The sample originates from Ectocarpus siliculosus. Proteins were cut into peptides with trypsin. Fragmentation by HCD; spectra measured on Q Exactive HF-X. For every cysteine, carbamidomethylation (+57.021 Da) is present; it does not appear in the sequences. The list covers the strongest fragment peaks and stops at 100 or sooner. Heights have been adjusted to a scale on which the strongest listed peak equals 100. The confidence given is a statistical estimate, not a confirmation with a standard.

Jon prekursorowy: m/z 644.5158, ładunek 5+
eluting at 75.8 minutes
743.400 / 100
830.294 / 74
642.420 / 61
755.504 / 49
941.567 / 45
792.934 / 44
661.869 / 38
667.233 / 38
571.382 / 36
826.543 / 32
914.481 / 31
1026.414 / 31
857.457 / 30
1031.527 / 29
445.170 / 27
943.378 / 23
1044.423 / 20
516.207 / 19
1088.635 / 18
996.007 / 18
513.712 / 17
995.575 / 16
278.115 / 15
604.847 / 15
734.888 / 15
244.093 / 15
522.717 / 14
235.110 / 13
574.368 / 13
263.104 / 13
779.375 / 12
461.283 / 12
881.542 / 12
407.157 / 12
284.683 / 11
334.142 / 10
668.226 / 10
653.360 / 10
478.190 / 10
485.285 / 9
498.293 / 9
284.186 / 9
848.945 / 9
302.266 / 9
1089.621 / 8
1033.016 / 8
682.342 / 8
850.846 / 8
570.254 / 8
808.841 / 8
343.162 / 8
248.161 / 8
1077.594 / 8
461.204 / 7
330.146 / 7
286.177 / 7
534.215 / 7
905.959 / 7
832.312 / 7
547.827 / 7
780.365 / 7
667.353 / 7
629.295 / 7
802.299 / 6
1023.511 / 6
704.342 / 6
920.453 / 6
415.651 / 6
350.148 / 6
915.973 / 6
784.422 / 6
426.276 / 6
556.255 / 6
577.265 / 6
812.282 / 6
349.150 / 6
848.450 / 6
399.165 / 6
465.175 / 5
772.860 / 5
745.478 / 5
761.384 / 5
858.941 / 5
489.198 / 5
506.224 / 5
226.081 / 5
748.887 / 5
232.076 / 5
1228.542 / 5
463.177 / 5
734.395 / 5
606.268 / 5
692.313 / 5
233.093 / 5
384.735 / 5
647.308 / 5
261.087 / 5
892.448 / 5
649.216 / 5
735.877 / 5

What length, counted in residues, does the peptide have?
Residue count: 28.

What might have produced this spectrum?
PHDDSDYLTIAYNEVYNNVNHGIIASKR
P(correct): 99%
Competing matches: none in contention

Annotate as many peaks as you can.
461.283 (y4), 574.368 (y5 +I), 881.542 (y8 +HGI), 995.575 (y9 +N), 498.293 (y9^2), 547.827 (y10^2 +V), 604.847 (y11^2 +N), 661.869 (y12^2 +N), 743.400 (y13^2 +Y), 792.934 (y14^2 +V), 857.457 (y15^2 +E), 914.481 (y16^2 +N), 996.007 (y17^2 +Y), 1031.527 (y18^2 +A), 350.148 (b3 +PHD), 465.175 (b4 +D), 233.093 (b4^2), 667.233 (b6 +SD), 830.294 (b7 +Y), 415.651 (b7^2), 943.378 (b8 +L), 1044.423 (b9 +T), 522.717 (b9^2), 1228.542 (b11 +IA), 653.360 (y12-NH3^2), 734.395 (y13-H2O^2), 734.888 (y13-NH3^2), 784.422 (y14-NH3^2), 848.450 (y15-H2O^2), 848.945 (y15-NH3^2), 905.959 (y16-NH3^2), 649.216 (b6-H2O), 812.282 (b7-H2O), 1026.414 (b9-H2O), 513.712 (b9-H2O^2), 570.254 (b10-H2O^2), 808.841 (b14-H2O^2), 802.299 (a7), 226.081 (int(NE-H2O)), 235.110 (int(AY)), 244.093 (int(NE)), 278.115 (int(YN)), 286.177 (int(TIA)), 343.162 (int(NEV)), 349.150 (int(AYN)), 407.157 (int(YNE)), 506.224 (int(YNEV))

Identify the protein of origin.
Mannuronan C-5-epimerase 4 (MEP4, D8LC73), residues 675 to 702.

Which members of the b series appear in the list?
b3, b4, b6, b7, b8, b9 and b11.

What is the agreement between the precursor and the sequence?
Using the theoretical m/z of 644.5158, one obtains an error of -0.1 ppm.

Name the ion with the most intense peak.
m/z 743.400 represents y13^2, namely the last 13 residues (YNNVNHGIIASKR), charge 2+.